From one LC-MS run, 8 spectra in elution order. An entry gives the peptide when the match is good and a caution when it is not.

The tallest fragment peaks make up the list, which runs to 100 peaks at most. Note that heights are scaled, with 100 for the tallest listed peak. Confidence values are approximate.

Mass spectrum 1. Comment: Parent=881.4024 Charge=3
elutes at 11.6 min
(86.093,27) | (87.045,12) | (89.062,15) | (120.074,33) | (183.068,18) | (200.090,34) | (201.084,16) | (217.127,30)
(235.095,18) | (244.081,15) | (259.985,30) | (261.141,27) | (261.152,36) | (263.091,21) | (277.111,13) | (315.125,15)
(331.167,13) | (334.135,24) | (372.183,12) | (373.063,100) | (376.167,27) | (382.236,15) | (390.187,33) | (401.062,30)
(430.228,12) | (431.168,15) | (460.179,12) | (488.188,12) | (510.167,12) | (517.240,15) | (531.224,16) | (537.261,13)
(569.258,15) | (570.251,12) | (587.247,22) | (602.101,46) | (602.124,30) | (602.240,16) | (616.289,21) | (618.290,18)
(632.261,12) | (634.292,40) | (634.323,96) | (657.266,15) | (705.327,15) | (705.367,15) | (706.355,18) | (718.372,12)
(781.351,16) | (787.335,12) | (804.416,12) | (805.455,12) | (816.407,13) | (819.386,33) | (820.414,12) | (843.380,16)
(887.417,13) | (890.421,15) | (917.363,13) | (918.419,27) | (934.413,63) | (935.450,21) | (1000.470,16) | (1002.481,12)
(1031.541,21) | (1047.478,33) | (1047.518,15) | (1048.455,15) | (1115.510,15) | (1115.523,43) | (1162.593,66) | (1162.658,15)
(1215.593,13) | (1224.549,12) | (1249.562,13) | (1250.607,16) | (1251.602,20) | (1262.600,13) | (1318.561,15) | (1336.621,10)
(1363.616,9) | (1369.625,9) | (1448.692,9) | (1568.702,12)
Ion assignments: 634.323 (y6+) | 934.413 (y9+) | 1115.523 (b10+) | 261.152 (y3+) | 819.386 (y8+) | 1251.602 (y12+) | 201.084 (b2+) | 315.125 (b3+) | 705.367 (y7+) | 1047.518 (y10+) | 1262.600 (b11+) | 537.261 (y5+) | 887.417 (b8+) | 372.183 (y4-H2O+) | 1363.616 (y13-NH3+)
Rank 1: AQ[Deamidated]NDDKLTIDFEGFIDNAPFEGGK (prob. 0.80) or AQN[Deamidated]DDKLTIDFEGFIDNAPFEGGK (prob. 0.15)
These differ only in where the modification sits.

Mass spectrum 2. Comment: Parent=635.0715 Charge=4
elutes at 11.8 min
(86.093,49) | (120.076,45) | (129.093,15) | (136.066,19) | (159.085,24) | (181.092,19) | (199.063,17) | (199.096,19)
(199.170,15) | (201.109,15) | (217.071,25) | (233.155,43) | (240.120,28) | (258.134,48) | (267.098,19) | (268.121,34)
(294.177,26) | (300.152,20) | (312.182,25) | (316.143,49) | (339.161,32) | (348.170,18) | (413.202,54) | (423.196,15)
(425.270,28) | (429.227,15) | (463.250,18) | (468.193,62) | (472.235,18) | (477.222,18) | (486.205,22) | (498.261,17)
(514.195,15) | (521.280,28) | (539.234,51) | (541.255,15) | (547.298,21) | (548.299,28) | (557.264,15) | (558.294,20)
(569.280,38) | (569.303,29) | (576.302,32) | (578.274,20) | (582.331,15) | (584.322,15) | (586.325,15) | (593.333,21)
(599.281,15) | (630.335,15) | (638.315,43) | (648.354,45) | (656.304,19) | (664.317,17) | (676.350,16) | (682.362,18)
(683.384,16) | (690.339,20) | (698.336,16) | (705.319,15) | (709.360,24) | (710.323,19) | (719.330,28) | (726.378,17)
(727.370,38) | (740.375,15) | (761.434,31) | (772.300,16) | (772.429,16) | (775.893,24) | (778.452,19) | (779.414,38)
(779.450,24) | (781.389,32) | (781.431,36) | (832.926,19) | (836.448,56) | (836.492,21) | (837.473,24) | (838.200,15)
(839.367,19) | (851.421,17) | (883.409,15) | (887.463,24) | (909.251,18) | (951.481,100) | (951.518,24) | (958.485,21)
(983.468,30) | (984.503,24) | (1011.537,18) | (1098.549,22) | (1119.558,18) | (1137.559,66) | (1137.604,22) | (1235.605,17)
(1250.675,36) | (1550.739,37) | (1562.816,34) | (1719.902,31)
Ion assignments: 539.234 (b5-H2O+) | 86.093 (immonium L/I) | 648.354 (y6+) | 638.315 (b6-H2O+) | 727.370 (b7+) | 1550.739 (y14+) | 339.161 (b3-H2O+) | 761.434 (y7+) | 719.330 (y13++) | 709.360 (b7-H2O+) | 775.893 (y14++) | 1098.549 (y10+) | 547.298 (y5+) | 710.323 (y13-H2O++) | 1011.537 (y9+) | 1235.605 (y11+) | 557.264 (b5+) | 630.335 (y6-H2O+)
Rank 1: E[Carbamidomethyl]VAEAVAFLLSDHSSYITGETLK (prob. 0.15) or EVAE[Carbamidomethyl]AVAFLLSDHSSYITGETLK (prob. 0.10) or [Carbamidomethyl]-EVAEAVAFLLSDHSSYITGETLK (prob. 0.10)
These differ only in where the modification sits.

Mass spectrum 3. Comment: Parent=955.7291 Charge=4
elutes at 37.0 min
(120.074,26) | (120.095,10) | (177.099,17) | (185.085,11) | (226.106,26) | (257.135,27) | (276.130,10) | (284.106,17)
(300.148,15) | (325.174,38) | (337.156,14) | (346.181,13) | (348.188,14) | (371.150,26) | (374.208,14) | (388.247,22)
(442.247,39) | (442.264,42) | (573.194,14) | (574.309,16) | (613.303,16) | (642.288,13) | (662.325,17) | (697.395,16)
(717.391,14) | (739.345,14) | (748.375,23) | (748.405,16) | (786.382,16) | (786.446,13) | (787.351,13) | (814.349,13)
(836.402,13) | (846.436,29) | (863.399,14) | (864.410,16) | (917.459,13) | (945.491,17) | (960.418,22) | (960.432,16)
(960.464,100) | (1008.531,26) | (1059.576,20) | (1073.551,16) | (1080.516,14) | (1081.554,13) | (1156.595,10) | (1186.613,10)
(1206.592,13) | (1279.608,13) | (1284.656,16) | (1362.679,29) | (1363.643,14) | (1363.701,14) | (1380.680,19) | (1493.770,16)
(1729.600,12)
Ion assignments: 960.464 (y9+) | 442.264 (b4+) | 1008.531 (b9+) | 748.375 (y7+) | 1073.551 (y10+) | 863.399 (y8+) | 717.391 (b6+) | 1186.613 (y11+)
Rank 1: [Carbamidomethyl]-VSVVFQSFGFVPIETPHLEYAQTLLPDASSDIQK (prob. 0.40)

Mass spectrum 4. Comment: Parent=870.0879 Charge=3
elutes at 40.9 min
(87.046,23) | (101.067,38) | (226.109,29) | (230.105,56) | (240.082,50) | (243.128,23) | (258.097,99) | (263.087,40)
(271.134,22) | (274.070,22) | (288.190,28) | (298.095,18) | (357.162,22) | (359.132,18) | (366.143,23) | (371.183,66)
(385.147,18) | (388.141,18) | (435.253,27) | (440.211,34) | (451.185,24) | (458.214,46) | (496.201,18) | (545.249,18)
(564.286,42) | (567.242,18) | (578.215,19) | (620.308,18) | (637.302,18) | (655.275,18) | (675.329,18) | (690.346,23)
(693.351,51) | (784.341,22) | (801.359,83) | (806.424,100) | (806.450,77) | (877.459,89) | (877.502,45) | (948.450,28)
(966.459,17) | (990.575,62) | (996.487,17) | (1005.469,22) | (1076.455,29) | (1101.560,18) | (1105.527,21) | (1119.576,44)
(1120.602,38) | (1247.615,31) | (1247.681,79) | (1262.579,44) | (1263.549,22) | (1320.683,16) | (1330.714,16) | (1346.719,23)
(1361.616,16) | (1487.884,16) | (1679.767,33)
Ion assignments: 801.359 (b7+) | 1247.681 (y10+) | 806.450 (y6+) | 990.575 (y8+) | 693.351 (y5+) | 877.502 (y7+) | 1119.576 (y19++) | 1262.579 (b11+) | 440.211 (b4-H2O+) | 948.450 (b8+) | 1346.719 (y11+) | 784.341 (b7-NH3+) | 545.249 (b5+) | 1361.616 (b12+)
Rank 1: [Carbamidomethyl]-AELSSQQFQGEVQELAIEEFLR (prob. 0.20) or AE[Carbamidomethyl]LSSQQFQGEVQELAIEEFLR (prob. 0.10)
These differ only in where the modification sits.

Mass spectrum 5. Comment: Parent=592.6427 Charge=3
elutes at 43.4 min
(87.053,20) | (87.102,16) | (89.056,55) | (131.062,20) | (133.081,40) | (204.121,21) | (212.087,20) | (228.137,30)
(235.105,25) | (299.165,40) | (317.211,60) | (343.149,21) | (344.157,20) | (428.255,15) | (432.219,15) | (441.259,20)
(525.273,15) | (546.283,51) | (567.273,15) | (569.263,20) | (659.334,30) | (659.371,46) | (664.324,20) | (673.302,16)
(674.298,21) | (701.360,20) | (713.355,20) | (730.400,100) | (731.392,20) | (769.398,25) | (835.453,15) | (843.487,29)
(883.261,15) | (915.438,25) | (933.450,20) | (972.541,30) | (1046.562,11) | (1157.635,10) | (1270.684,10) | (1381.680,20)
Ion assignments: 730.400 (y6+) | 317.211 (y2+) | 546.283 (y4+) | 659.371 (y5+) | 972.541 (y8+) | 843.487 (y7+) | 915.438 (b9-H2O+) | 674.298 (b7-NH3+) | 87.053 (immonium N) | 933.450 (b9+) | 1046.562 (b10+) | 1270.684 (y11+)
Rank 1: SAYALNALELALNDLK[Carbamidomethyl] (prob. 0.30) or SAYALNALELALND[Carbamidomethyl]LK (prob. 0.05)
These differ only in where the modification sits.

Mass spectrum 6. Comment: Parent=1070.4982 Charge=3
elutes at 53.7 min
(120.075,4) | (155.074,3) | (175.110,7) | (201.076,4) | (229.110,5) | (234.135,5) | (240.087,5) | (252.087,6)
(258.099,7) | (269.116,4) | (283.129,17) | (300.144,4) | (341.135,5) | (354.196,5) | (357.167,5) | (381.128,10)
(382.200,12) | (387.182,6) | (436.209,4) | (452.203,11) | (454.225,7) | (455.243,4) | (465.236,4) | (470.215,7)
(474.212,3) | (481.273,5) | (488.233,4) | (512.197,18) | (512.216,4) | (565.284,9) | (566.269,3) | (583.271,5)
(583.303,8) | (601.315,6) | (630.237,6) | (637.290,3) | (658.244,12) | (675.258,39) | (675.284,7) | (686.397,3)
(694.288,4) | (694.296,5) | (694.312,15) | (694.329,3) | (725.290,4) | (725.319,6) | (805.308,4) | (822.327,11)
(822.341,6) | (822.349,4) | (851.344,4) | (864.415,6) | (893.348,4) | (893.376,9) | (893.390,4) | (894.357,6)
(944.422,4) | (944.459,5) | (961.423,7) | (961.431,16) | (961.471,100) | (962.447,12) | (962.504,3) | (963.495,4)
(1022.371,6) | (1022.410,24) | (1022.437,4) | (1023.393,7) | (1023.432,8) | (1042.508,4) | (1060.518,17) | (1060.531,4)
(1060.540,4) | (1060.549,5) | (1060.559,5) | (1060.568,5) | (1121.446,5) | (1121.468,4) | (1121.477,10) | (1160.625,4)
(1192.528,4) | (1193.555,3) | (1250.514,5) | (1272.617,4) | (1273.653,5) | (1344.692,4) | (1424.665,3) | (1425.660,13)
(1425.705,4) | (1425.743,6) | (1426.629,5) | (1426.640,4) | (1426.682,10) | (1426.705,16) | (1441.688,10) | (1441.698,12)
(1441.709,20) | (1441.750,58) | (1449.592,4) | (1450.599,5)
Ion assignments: 961.471 (y9+) | 1441.750 (y14+) | 1022.410 (b8+) | 694.312 (y6+) | 658.244 (b5-NH3+) | 1121.477 (b9+) | 893.376 (b7+) | 675.284 (b5+) | 864.415 (y8+) | 822.341 (b6+) | 1273.653 (y12+) | 481.273 (internal-PANVV) | 944.459 (y9-NH3+) | 1250.514 (b10+) | 512.216 (b4+) | 805.308 (b6-NH3+) | 1060.540 (y10+) | 1344.692 (y13+) | 637.290 (y5+)
Rank 1: [Carbamidomethyl]-NPENYFAEVEQAAFTPANVVPGIGYSPDR (prob. 0.55) or NPE[Carbamidomethyl]NYFAEVEQAAFTPANVVPGIGYSPDR (prob. 0.10)
These differ only in where the modification sits.

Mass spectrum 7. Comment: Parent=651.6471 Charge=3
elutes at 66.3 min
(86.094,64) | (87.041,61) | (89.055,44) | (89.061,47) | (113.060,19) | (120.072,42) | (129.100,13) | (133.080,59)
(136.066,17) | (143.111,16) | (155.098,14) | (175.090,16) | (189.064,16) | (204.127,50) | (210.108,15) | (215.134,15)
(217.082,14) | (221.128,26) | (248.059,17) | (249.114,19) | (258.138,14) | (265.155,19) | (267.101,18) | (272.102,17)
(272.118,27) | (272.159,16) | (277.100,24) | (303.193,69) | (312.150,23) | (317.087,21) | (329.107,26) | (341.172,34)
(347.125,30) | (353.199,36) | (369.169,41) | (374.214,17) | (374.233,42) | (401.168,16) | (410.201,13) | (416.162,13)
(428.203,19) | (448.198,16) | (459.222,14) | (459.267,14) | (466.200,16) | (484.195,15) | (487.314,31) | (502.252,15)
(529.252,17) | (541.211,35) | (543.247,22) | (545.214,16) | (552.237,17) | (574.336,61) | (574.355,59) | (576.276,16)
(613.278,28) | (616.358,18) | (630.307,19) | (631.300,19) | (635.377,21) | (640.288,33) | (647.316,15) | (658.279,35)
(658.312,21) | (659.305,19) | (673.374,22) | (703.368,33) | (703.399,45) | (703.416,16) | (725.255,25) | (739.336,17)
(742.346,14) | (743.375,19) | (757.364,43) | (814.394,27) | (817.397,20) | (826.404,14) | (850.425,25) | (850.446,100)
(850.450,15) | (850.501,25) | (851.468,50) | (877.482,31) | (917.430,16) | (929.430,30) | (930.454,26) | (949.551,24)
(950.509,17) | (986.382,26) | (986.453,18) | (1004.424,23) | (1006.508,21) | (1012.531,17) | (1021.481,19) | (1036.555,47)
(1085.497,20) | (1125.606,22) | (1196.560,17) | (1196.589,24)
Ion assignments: -
Rank 1: no confident match

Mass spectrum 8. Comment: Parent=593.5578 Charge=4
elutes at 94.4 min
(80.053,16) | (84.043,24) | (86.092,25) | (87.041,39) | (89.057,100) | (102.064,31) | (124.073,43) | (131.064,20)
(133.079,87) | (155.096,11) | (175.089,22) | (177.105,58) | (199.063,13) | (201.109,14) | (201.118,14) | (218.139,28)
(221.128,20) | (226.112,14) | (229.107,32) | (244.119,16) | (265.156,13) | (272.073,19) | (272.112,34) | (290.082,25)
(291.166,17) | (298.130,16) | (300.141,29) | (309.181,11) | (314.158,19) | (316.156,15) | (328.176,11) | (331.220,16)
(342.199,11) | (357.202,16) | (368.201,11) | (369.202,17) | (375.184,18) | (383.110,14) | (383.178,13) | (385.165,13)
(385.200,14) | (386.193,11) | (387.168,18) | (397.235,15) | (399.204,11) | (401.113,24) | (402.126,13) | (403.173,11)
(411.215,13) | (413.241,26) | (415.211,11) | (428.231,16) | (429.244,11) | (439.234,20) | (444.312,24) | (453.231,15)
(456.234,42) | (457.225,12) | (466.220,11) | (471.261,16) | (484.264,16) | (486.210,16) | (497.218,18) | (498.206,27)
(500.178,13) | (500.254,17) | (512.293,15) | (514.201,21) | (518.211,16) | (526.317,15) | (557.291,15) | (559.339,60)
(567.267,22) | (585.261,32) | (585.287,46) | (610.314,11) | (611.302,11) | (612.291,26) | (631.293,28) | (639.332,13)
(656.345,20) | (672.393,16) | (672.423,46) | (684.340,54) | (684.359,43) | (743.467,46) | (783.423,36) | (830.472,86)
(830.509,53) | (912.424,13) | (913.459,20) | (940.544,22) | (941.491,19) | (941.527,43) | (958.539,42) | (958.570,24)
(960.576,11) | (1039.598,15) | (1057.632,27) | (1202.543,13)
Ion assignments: 559.339 (y5+) | 830.509 (y8+) | 672.423 (y6+) | 585.287 (b6+) | 743.467 (y7+) | 684.359 (b7+) | 941.527 (y9-NH3+) | 783.423 (b8+) | 1057.632 (y10+) | 413.241 (internal-VLAE) | 444.312 (y4+) | 84.043 (immonium E-H2O) | 958.570 (y9+) | 567.267 (b6-H2O+) | 940.544 (y9-H2O+) | 471.261 (y9-NH3++) | 1039.598 (y10-H2O+) | 557.291 (a6+) | 342.199 (internal-IDL)
Rank 1: N[Deamidated]GVLAEVVESSDLVQSAIDLIAK (prob. 0.85)
PTMs: deamidation on N1
Elemental formula: C103H175N25O38
Calculated monoisotopic mass: 2370.2530 Da
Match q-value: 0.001
Stretches of unproven order: N1-E6, E9-L13, L20-K23

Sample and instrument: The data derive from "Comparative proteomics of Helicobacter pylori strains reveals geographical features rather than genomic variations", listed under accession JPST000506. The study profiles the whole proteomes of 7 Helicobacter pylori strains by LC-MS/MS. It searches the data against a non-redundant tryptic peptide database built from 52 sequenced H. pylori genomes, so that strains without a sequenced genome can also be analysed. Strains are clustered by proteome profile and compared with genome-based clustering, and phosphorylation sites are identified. Sample details: organism: Helicobacter pylori. The digesting enzyme was trypsin.